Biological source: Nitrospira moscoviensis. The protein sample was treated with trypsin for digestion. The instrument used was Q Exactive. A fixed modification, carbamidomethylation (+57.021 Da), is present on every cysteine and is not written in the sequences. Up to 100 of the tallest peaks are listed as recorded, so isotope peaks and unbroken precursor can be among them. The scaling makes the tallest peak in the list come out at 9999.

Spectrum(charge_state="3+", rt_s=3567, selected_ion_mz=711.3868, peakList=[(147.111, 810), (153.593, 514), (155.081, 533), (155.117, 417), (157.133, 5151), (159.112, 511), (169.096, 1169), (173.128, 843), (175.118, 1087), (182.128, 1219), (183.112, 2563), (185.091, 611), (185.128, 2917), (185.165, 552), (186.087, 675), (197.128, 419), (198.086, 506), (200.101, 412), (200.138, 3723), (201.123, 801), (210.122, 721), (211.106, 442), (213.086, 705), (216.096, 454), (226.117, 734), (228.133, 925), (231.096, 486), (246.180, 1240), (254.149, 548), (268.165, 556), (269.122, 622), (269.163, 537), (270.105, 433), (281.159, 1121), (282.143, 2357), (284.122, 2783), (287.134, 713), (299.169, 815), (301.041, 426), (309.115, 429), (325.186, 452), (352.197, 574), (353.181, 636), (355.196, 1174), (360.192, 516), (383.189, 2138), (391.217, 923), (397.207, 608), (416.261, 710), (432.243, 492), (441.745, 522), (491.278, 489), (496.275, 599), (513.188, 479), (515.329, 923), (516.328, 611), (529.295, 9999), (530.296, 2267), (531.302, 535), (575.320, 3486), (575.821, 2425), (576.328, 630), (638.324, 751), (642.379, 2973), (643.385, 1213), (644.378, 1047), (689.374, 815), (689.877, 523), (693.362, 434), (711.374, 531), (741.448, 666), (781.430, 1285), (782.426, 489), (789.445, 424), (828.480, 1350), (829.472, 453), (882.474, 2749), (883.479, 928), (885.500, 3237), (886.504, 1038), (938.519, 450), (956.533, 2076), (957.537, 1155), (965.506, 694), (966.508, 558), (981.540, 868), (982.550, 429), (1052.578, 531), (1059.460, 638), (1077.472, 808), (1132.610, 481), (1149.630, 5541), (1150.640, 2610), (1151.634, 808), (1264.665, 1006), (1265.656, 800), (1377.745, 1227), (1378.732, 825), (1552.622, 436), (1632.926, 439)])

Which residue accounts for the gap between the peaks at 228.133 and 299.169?
Gap: 71.036 | Match: alanine (A) | Residue mass: 71.037

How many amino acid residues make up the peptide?
The peptide is 20 residues long.

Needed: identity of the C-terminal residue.
Residue: arginine (R).

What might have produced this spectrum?
QVAAGQTVLDPAVTHEVLQR
Reliability: confident
Also possible: none found

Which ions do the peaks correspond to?
1149.630 is y10, 200.138 is a2, 575.320 is y10++, 284.122 is DPA internal, 882.474 is y7, 1150.640 is y10 isotope, 575.821 is y10++ isotope, 282.143 is b3-NH3, 383.189 is DPAV internal, 781.430 is y6, 1377.745 is y12, 281.159 is b3-H2O, 175.118 is y1, 644.378 is y5, 1264.665 is y11, 883.479 is y7 isotope, 228.133 is b2, 391.217 is y6++, 515.329 is y4, 981.540 is y8, 689.374 is y12++, 299.169 is b3, 1151.634 is y10 2nd isotope, 638.324 is b7-H2O, 210.122 is b2-H2O, 287.134 is GQT internal, 416.261 is y3, 965.506 is b10-H2O, 353.181 is b4-NH3, 576.328 is y10++ 2nd isotope, 269.122 is GQT-H2O internal, 516.328 is y4 isotope, 397.207 is LDPA internal, 352.197 is b4-H2O, 966.508 is b10-H2O isotope, 268.165 is PAV internal, 1052.578 is y9, 689.877 is y12++ isotope, 441.745 is y7++, 491.278 is y8++, 782.426 is y6 isotope, 1132.610 is y10-NH3, 211.106 is b2-NH3, 982.550 is y8 isotope, 200.101 is AAG internal

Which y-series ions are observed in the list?
y1, y3, y4, y5, y6, y7, y8, y9, y10, y11 and y12.

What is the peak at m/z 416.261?
The ion y3 gives the peak at m/z 416.261; it corresponds to the last 3 residues (LQR), charge 1+.

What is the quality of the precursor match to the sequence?
Computed m/z 711.3868, giving 0.0 ppm error.

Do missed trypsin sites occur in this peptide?
None.